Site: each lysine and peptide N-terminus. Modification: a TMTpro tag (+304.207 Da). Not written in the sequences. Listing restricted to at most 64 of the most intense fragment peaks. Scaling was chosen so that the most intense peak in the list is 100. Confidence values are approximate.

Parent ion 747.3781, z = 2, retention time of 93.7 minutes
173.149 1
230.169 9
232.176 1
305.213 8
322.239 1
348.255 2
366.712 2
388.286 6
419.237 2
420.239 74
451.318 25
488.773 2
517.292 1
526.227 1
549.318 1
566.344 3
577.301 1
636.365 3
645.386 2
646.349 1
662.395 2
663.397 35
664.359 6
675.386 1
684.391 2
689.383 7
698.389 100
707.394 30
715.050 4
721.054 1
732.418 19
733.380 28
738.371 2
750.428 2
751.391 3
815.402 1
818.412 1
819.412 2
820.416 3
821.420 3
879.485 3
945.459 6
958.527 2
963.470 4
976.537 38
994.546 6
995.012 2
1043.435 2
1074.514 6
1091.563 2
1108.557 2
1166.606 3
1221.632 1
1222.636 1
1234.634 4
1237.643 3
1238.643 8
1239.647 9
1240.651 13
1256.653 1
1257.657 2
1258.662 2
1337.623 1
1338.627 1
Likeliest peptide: DPFS(+79.97)PDK
Chance of being right: 99%
Molecular formula: C52[13C]14H103N10[15N]4O22P; Calculated mass: 1492.7460 Da; Precursor mass error: -2.9 ppm; Explained intensity: 70%; Bond coverage: 6 of 6; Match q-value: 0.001; Observed mass: 1492.742 Da
Assigned peaks: cleaved tag (305.213); y4-H3PO4++ (366.712); b1 (420.239); y1 (451.318); y6-H3PO4++ (488.773); b2 (517.292); y2-NH3 (549.318); y2 (566.344); a3 (636.365); y3-H2O (645.386); b3-H2O (646.349); y3 (663.397); b3 (664.359); prec-H3PO4++ (698.389); y4-H3PO4 (732.418); b4-H3PO4 (733.380); prec-H2O++ (738.371); y5-H3PO4 (879.485); b6-H3PO4 (945.459); y6-H3PO4 (976.537); b6 (1043.435); y6 (1074.514)

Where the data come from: The sample: fraction: 5. Digestion protease: trypsin. Which fragmentation method? HCD.